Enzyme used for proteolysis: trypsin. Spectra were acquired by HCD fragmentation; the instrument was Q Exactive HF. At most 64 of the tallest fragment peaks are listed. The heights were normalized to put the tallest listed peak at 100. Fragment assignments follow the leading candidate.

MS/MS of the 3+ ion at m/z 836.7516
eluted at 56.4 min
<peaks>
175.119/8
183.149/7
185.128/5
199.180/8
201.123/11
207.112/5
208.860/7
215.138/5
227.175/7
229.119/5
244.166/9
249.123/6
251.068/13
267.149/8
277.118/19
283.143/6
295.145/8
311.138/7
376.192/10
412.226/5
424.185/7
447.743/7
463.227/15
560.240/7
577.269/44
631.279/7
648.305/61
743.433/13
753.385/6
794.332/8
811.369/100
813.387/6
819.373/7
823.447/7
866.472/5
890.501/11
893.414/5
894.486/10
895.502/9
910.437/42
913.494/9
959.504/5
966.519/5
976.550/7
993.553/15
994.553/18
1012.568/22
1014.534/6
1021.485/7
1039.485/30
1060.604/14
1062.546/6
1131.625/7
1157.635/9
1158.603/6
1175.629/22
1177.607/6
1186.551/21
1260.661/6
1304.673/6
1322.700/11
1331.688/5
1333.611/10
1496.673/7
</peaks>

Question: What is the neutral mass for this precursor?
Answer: 2507.233 Da, found by subtracting 1.00728 from the m/z and multiplying the difference by 3.

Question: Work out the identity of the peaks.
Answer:
- 175.119: y1
- 376.192: y4
- 463.227: y5
- 577.269: y6
- 648.305: y7
- 811.369: y8
- 910.437: y9
- 1039.485: y10
- 1186.551: y11
- 1333.611: y12
- 1496.673: y13
- 227.175: b2
- 913.494: b9
- 1012.568: b10
- 1175.629: b11
- 1322.700: b12
- 560.240: y6-NH3
- 631.279: y7-NH3
- 794.332: y8-NH3
- 893.414: y9-NH3
- 994.553: b10-H2O
- 1157.635: b11-H2O
- 1158.603: b11-NH3
- 1304.673: b12-H2O
- 199.180: a2
- 185.128: int. LA
- 201.123: int. TV
- 215.138: int. LT
- 229.119: int. EV
- 249.123: int. FE-CO
- 267.149: int. FF-CO
- 277.118: int. FE
- 283.143: int. YF-CO
- 295.145: int. FF
- 311.138: int. YF
- 424.185: int. FFE

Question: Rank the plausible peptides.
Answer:
1. LLTGLAQDTVYFFEVYANSGSGR (prob. 99%)

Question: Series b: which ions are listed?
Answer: b2, b9, b10, b11 and b12.

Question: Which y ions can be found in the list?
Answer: y1, y4, y5, y6, y7, y8, y9, y10, y11, y12 and y13.

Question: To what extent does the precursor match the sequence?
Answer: The expected m/z is 836.7517, making the error -0.1 ppm.

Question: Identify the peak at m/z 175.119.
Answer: m/z 175.119 is due to y1, that is, the last residue (R), charge 1+.